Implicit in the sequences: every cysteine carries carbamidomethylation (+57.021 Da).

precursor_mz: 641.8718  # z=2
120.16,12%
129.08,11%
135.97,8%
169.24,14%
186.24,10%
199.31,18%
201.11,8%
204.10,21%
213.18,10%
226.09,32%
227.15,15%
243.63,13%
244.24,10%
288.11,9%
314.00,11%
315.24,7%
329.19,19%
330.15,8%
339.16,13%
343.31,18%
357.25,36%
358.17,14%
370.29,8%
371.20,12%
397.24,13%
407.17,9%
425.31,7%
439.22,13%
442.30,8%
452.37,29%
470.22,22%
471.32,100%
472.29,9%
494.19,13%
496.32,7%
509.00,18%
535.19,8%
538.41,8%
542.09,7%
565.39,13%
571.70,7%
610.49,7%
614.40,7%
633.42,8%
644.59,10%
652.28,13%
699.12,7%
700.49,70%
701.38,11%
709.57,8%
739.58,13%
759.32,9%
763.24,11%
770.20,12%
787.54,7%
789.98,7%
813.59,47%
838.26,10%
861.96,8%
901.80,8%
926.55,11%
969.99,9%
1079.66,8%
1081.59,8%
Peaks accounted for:
y2: 204.10
y5: 471.32
y8: 700.49
y9: 813.59
y10: 926.55
b3: 244.24
b4: 357.25
b5: 470.22
b12: 1079.66
y1-H2O: 129.08
y2-H2O: 186.24
b3-H2O: 226.09
b4-H2O: 339.16
b5-H2O: 452.37
b6-H2O: 565.39
a4: 329.19
a5: 442.30
y5 isotope: 472.29
y8 isotope: 701.38
Call: GSVILLGGDPGIGK
Conf.: 90%
Other contenders: none close
Mods: none
Theoretical neutral mass: 1281.7293 Da
Explained intensity: 51%
Backbone bonds with an ion: 6 of 13
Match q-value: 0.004
Protein: DNA repair protein RadA (radA, A0AAX3WEV8)
Residues: 92-105
Species: Methylorubrum extorquens
Observed mass: 1281.729 Da
Residues the ladder does not order: G1-V3, G7-D9, P10-I12, G13-K14

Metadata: Sample species: Methylorubrum extorquens PA1. Digestion protease: trypsin. Measured on Orbitrap Fusion (HCD). MS2 resolution: low (0.5 m/z tolerance).